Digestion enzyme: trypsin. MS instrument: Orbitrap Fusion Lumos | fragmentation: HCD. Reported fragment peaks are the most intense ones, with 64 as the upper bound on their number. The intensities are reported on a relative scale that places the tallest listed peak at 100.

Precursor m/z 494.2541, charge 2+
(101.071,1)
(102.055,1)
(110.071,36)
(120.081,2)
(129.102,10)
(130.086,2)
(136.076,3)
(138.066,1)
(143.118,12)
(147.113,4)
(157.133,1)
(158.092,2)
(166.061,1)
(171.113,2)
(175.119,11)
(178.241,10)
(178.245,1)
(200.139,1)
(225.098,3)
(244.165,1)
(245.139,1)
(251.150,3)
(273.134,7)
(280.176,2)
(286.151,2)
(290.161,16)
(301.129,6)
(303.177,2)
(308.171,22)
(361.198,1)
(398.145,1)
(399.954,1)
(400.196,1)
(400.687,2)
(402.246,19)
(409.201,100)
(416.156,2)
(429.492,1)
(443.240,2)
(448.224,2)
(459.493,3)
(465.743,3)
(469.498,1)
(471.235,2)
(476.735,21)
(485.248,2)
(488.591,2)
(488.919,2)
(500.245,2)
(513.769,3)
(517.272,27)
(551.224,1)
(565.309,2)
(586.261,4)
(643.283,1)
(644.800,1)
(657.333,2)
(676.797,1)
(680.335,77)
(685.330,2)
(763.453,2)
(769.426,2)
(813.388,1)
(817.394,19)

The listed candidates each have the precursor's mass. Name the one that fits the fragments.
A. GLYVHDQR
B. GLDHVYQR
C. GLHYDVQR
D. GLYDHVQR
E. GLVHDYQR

C, which is GLHYDVQR. Matched b and y ions per candidate: 8 for A, 9 for B, 14 for C, 10 for D and 8 for E.

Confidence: high
Peak labels: 101.071 imm(Q); 110.071 imm(H); 136.076 imm(Y); 143.118 a2; 158.092 y1-NH3; 171.113 b2; 175.119 y1; 251.150 int LH; 273.134 int HY-CO; 280.176 a3; 286.151 y2-NH3; 290.161 b3-H2O; 301.129 int HY; 303.177 y2; 308.171 b3; 400.196 y6-H2O++; 400.687 y6-NH3++; 402.246 y3; 409.201 y6++; 416.156 int HYD; 443.240 a4; 465.743 y7++; 471.235 b4; 485.248 precursor-H2O++; 500.245 y4-NH3; 517.272 y4; 586.261 b5; 657.333 a6; 680.335 y5; 685.330 b6; 813.388 b7; 817.394 y6